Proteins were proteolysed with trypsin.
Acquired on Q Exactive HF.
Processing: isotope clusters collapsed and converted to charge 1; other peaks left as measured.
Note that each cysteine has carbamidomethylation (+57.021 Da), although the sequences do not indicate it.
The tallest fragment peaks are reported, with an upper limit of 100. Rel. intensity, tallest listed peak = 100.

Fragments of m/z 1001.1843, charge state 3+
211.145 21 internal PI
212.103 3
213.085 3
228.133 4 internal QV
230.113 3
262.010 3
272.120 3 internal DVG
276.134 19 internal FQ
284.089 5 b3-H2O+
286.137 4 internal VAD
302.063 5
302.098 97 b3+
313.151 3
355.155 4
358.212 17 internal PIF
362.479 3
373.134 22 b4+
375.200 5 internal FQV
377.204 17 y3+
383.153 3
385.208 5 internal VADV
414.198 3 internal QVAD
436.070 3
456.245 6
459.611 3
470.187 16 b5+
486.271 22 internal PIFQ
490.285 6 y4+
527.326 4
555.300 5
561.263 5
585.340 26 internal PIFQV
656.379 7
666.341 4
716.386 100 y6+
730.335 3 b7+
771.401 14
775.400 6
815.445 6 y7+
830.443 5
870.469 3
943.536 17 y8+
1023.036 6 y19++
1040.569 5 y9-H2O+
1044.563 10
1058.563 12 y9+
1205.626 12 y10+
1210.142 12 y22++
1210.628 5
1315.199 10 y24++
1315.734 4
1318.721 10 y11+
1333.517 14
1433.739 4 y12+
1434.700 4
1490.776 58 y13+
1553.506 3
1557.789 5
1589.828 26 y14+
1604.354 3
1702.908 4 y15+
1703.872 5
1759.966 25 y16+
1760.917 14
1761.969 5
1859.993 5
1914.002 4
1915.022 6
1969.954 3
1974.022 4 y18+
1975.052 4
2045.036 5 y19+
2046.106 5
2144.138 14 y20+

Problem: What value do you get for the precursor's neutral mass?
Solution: A neutral mass of 3000.531 Da follows from (m/z − 1.00728) × 3.

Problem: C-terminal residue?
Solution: K = lysine.

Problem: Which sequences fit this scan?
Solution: DADAPIFQVADVGLVGDLFDKVPELTEK, 0.99

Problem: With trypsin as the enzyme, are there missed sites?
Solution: Count: 1. Location: after K21.

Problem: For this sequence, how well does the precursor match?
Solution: Using the theoretical m/z of 1001.1850, one obtains an error of -0.7 ppm.

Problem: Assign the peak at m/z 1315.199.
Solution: m/z 1315.199, ion y24++, the last 24 residues (PIFQVADVGLVGDLFDKVPELTEK), charge 2+.

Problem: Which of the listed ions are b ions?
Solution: b3, b4, b5 and b7.